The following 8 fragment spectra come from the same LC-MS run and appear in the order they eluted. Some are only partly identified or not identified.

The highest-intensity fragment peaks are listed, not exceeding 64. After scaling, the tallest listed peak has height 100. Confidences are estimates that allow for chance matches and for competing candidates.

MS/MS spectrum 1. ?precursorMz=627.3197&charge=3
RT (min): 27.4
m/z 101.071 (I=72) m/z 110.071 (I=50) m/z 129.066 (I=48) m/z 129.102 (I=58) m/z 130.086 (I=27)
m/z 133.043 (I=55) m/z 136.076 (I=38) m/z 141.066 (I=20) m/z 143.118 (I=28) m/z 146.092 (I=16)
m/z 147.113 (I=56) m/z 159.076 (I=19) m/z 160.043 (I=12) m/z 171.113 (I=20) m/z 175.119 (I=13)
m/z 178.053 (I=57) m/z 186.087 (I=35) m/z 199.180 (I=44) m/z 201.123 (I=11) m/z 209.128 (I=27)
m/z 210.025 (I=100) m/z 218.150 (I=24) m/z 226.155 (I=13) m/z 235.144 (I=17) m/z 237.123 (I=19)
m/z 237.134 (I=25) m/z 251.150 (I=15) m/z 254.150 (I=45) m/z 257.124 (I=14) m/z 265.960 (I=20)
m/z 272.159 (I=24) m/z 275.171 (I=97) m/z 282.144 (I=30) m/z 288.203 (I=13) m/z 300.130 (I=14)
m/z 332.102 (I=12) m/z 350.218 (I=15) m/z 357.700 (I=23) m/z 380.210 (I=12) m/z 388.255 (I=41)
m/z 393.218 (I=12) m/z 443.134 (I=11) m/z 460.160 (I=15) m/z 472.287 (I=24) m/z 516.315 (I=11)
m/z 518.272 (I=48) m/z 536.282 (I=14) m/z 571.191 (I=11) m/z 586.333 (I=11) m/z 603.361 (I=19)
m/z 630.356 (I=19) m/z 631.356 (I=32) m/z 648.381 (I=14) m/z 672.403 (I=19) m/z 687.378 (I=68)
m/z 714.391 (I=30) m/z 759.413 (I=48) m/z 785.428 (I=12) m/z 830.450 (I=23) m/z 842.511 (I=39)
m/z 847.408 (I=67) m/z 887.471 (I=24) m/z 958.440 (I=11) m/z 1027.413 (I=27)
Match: [Carbamidomethyl]-EIVHLQAGQC[Carbamidomethyl]GNQIGAK
How sure: 20%
Runners-up: [Carbamidomethyl]-EIVHIQAGQC[Carbamidomethyl]GNQIGAK (20%); EIVH[Carbamidomethyl]LQAGQC[Carbamidomethyl]GNQIGAK (15%); E[Carbamidomethyl]IVHLQAGQC[Carbamidomethyl]GNQIGAK (15%); something else (30%)
Peak labels, taking the likeliest candidate:
y3+	275.171
imm. Q	101.071
y7+	687.378
y8+	847.408
y1-H2O+	129.102
y1+	147.113
imm. C(cam)	133.043
imm. H	110.071
b6-H2O+	759.413
b4-H2O+	518.272
internal-AG	129.066
y4+	388.255
internal-GQ	186.087
b5-H2O+	631.356
b2-H2O+	282.144
internal-IG-CO	143.118
y1-NH3+	130.086
internal-VH	237.134
a2+	272.159
y2+	218.150
b8-H2O+	887.471
b7-H2O+	830.450
internal-IG	171.113
a1+	159.076
y6+	630.356
internal-HL	251.150
internal-QC[Carbamidomethyl]GN	460.160
internal-IVH	350.218
internal-QAG	257.124
internal-GNQ	300.130
b4+	536.282
internal-C[Carbamidomethyl]GN	332.102
b6-H2O++	380.210
y9-NH3+	958.440
y5+	516.315
y2-NH3+	201.123

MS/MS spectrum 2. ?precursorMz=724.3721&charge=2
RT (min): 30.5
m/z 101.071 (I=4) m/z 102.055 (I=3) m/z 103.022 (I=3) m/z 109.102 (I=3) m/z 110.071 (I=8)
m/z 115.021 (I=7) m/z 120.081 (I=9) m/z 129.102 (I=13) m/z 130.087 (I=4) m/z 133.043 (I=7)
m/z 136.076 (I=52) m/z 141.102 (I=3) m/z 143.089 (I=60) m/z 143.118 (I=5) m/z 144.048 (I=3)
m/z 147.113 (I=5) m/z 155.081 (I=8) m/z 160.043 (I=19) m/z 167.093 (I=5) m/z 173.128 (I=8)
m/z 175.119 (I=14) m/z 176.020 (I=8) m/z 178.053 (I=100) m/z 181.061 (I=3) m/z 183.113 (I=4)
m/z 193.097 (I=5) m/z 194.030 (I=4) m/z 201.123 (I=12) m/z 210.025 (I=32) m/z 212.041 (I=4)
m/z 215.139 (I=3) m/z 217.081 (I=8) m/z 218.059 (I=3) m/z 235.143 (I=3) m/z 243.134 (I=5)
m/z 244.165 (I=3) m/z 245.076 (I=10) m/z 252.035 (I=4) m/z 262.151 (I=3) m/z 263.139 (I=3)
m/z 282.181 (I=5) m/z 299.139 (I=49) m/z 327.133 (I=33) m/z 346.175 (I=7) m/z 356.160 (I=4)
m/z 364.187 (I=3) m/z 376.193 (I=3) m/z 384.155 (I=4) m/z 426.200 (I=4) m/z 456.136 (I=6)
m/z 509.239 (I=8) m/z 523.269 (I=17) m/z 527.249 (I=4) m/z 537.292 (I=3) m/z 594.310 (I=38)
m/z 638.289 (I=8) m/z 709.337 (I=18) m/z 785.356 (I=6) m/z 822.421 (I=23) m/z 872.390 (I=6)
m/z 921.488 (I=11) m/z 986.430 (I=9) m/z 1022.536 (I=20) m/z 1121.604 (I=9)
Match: YYVTVIDAPGH[Carbamidomethyl]R
How sure: 70%
Runners-up: something else (30%)
Peak labels:
imm. Y	136.076
a2+	299.139
y5+	594.310
b2+	327.133
y7+	822.421
y6+	709.337
y4+	523.269
y1+	175.119
internal-VT	201.123
y8+	921.488
y10+	1121.604
internal-PG	155.081
b4-H2O+	509.239
imm. H	110.071
internal-VT-CO	173.128
internal-YVT-H2O	346.175
internal-VT-H2O	183.113
b3+	426.200
b4+	527.249
internal-YV-CO	235.143
internal-YVT	364.187
internal-YV	263.139

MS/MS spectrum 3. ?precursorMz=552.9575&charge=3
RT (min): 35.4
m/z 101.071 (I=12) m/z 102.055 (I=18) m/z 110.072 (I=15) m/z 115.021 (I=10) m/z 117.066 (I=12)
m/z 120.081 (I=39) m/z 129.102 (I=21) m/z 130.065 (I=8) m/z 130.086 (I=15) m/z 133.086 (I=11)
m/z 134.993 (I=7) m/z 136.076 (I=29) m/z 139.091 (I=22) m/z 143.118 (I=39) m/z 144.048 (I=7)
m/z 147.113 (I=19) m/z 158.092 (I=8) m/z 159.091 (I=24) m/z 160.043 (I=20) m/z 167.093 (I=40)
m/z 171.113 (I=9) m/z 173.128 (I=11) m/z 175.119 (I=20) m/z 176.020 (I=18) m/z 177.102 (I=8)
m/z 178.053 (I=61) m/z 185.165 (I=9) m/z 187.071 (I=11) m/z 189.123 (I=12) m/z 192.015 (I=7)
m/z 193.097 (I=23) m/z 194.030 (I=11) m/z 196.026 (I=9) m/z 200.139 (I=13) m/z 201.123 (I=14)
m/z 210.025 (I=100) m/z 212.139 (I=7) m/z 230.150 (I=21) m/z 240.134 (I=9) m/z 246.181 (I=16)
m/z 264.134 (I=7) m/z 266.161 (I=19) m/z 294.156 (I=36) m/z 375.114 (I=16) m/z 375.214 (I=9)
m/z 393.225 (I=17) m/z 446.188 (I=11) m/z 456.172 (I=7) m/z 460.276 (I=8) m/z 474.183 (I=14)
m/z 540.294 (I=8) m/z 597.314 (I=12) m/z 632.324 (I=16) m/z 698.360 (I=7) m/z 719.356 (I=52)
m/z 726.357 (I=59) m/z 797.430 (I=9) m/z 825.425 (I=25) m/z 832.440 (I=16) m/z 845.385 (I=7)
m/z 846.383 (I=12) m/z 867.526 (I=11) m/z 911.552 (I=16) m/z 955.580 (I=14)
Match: H[Carbamidomethyl]VVFGEVISGDDVVK
How sure: 50%
Runners-up: [Carbamidomethyl]-HVVFGEVISGDDVVK (25%); something else (25%)
Peak labels, taking the likeliest candidate:
b6+	726.357
y7+	719.356
a1+	167.093
imm. F	120.081
b2+	294.156
b7+	825.425
y1-H2O+	129.102
a2+	266.161
y1+	147.113
imm. E	102.055
b3+	393.225
y2+	246.181
internal-SGDD	375.114
y6+	632.324
y8+	832.440
imm. H	110.072
y1-NH3+	130.086
b5+	597.314
y3++	173.128
a7+	797.430
b3-H2O+	375.214
b4+	540.294
y4+	460.276
a6+	698.360

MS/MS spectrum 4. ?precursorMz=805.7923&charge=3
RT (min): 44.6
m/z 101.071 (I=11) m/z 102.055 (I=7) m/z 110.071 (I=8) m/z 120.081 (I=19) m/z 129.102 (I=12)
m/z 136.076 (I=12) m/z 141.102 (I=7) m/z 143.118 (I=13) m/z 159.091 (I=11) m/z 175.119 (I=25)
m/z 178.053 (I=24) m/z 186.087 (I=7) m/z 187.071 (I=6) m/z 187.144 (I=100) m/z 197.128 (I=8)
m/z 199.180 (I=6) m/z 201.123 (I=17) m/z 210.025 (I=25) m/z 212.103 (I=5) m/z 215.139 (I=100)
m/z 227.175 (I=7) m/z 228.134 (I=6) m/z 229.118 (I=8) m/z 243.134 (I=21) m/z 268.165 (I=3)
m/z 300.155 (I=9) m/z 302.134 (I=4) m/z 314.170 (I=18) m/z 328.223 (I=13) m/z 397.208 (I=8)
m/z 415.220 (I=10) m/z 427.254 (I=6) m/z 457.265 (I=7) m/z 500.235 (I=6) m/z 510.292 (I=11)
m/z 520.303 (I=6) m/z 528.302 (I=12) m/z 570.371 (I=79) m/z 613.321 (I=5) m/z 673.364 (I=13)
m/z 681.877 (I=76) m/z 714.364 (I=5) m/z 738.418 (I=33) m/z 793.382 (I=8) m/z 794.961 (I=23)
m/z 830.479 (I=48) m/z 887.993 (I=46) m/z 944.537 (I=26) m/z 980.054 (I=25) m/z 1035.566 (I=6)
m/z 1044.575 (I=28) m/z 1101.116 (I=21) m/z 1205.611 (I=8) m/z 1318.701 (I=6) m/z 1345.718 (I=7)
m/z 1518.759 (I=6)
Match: TLIEALDAIIPPERPTDK[Carbamidomethyl]PLR
How sure: 70%
Runners-up: something else (30%)
Peak labels:
b2+	215.139
a2+	187.144
y4+	570.371
y11++	681.877
y14++	830.479
y15++	887.993
y12++	738.418
y18++	1044.575
y16++	944.537
y1+	175.119
y17++	980.054
y13++	794.961
internal-IE	243.134
y19++	1101.116
internal-IEA	314.170
internal-LD-CO	201.123
b3+	328.223
y11-NH3++	673.364
b5+	528.302
b5-H2O+	510.292
internal-ALD	300.155
b2-H2O+	197.128
internal-LD	229.118
internal-LI	227.175
b4+	457.265
imm. E	102.055
y11-NH3+	1345.718
y8++	520.303
internal-LI-CO	199.180
y18-H2O++	1035.566
internal-DA	187.071
internal-LIEA	427.254

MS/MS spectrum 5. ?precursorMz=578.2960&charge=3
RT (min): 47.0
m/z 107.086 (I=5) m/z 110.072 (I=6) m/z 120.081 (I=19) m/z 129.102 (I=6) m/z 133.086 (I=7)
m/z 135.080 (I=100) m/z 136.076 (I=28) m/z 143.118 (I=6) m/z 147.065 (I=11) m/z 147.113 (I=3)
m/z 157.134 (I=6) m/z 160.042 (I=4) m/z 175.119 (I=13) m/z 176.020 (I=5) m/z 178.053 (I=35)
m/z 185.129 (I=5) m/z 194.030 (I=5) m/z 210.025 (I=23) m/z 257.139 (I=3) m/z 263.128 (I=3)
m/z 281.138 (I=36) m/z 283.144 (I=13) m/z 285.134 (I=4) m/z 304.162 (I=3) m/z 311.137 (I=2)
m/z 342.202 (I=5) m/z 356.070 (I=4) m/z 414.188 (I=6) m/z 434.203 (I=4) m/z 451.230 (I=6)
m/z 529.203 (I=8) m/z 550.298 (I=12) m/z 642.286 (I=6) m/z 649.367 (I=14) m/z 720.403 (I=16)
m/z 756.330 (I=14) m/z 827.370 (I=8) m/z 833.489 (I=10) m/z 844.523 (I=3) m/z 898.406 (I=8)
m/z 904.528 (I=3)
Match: HFEDLNAALAVVFER picked at isotope +2
How sure: 90%
Formula: C79H119N21O23
Intensity explained: 34%
Peak labels:
imm. F	120.081
y6+	720.403
y5+	649.367
b6+	756.330
y1+	175.119
y4+	550.298
y7+	833.489
b4+	529.203
b8+	898.406
b7+	827.370
y3+	451.230
imm. H	110.072
b5+	642.286
b7++	414.188
y3-NH3+	434.203
b2+	285.134
y2+	304.162
a2+	257.139
y8+	904.528

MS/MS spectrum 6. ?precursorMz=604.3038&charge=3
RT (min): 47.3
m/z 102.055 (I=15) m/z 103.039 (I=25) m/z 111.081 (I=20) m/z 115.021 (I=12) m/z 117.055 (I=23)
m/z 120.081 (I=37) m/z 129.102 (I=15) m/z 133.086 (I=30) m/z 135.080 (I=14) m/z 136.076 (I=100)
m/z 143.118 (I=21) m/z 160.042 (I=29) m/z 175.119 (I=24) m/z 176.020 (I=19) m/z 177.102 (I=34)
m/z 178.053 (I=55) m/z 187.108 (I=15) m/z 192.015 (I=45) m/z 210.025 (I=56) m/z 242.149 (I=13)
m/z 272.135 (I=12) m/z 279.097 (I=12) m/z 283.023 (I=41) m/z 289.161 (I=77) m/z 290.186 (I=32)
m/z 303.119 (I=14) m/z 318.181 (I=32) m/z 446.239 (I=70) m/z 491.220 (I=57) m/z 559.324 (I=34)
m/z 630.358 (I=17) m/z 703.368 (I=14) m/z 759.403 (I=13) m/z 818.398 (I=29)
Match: [Carbamidomethyl]-FLQIAEAYDVLSDNR
How sure: 75%
Runners-up: something else (25%)
Peak labels:
imm. Y	136.076
y2+	289.161
b3+	446.239
y4+	491.220
imm. F	120.081
b4+	559.324
a1+	177.102
b2+	318.181
a2+	290.186
y7+	818.398
y1+	175.119
b5+	630.358
imm. E	102.055
y6+	703.368
internal-LQ	242.149
b6+	759.403
internal-YD	279.097
y2-NH3+	272.135

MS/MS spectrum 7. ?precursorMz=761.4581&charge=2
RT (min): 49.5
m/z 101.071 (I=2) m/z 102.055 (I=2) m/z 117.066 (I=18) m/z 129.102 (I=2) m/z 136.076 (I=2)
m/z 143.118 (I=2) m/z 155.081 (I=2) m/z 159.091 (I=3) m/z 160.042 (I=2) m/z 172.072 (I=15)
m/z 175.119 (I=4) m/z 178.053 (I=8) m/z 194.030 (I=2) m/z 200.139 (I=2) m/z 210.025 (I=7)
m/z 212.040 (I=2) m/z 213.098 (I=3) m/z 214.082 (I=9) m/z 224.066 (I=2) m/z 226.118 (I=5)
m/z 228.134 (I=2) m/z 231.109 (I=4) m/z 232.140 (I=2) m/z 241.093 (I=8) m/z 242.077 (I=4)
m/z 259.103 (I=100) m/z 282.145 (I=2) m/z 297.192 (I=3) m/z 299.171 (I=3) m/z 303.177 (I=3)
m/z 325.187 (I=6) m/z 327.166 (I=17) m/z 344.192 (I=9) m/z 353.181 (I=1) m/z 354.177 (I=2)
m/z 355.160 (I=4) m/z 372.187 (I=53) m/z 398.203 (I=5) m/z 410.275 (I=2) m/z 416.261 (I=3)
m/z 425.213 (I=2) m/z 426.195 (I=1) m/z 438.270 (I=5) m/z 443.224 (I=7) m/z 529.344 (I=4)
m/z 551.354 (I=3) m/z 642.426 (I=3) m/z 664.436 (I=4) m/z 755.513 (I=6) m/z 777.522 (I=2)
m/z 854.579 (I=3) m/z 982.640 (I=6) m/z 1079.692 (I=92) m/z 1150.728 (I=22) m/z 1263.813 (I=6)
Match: [Carbamidomethyl]-SNLAPGAVLILLAGR
How sure: 65%
Runners-up: something else (35%)
Peak labels:
b2+	259.103
y11+	1079.692
b3+	372.187
y12+	1150.728
a1+	117.066
a3+	344.192
b2-H2O+	241.093
b4+	443.224
y13+	1263.813
y7+	755.513
y10+	982.640
internal-PGAV	325.187
internal-APG	226.118
internal-PGAVL	438.270
a2+	231.109
y5+	529.344
y1+	175.119
b2-NH3+	242.077
b3-NH3+	355.160
internal-PGAVLI	551.354
y4+	416.261
y6+	642.426
y8+	854.579
internal-NLA	299.171
y3+	303.177
internal-NL	228.134
y2+	232.140
b3-H2O+	354.177
internal-PG	155.081
internal-NL-CO	200.139
b4-H2O+	425.213
b4-NH3+	426.195

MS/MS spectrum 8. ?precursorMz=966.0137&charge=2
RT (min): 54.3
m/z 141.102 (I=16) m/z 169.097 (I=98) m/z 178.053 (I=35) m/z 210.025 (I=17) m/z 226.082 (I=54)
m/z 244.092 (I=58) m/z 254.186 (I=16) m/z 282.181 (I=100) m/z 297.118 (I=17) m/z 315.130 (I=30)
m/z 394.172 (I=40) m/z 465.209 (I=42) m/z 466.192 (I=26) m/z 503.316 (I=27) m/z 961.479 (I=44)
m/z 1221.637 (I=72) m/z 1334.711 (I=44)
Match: ENAPAIIFIDEVDAIATK picked at isotope +1
How sure: 90%
Formula: C87H140N20O29
Intensity explained: 91%
Peak labels:
internal-PAI	282.181
internal-AP	169.097
y11+	1221.637
b2+	244.092
b2-H2O+	226.082
y12+	1334.711
y9+	961.479
b5-H2O+	465.209
b4-H2O+	394.172
b3+	315.130
y5+	503.316
b5-NH3+	466.192
b3-H2O+	297.118
internal-AP-CO	141.102

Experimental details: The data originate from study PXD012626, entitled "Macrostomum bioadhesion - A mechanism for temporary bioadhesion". The sample material stems from Macrostomum lignano. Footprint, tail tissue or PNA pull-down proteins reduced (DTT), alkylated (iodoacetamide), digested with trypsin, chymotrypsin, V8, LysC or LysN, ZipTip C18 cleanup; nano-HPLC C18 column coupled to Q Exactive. enzyme=trypsin. Fragmentation was carried out by HCD, with Q Exactive as the instrument.